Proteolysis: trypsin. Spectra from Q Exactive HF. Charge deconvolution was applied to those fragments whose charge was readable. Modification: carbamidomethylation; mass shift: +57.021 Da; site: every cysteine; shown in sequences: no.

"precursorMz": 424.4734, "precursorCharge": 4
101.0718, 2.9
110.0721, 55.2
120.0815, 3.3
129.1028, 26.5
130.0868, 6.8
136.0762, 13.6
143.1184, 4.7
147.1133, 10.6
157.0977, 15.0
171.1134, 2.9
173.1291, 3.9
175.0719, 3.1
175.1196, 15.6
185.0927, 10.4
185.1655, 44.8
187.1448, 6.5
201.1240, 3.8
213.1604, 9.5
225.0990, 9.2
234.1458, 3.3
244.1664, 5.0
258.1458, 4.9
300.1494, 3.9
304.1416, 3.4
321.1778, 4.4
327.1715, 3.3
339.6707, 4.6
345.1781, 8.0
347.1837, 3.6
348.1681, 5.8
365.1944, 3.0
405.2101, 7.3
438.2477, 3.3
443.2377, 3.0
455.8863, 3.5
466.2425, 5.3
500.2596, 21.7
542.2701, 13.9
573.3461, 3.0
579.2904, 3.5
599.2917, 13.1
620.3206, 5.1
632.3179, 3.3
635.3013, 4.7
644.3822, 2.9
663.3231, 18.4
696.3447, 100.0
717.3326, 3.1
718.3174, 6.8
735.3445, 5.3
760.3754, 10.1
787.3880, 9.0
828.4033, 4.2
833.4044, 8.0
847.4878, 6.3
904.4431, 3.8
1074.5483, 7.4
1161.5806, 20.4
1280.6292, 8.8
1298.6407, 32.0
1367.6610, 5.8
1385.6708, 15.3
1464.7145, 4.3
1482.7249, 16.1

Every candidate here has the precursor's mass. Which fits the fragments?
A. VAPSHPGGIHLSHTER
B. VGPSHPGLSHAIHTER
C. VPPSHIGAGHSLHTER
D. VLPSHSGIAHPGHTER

Best fit: D
Tally of matched b and y ions: 4 for A, 5 for B, 4 for C and 14 for D.

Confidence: firm, 99%
Fragment matches:
y1: 175.12
y3: 405.21
y4: 542.27
y5: 599.29
y5++: 300.15
y6: 696.34
y7: 833.40
y8: 904.44
y10: 1074.55
y11: 1161.58
y12: 1298.64
y13: 1385.67
y14: 1482.72
b2: 213.16
y6-H2O++: 339.67
y9-H2O++: 500.26
y12-H2O: 1280.63
y13-H2O: 1367.66
y14-H2O: 1464.71
a2: 185.17
int. GI-CO: 143.12
int. PS-CO: 157.10
int. GI: 171.11
int. PS: 185.09
int. SH: 225.10
int. SGI: 258.15
int. PSHSGI: 579.29
imm H: 110.07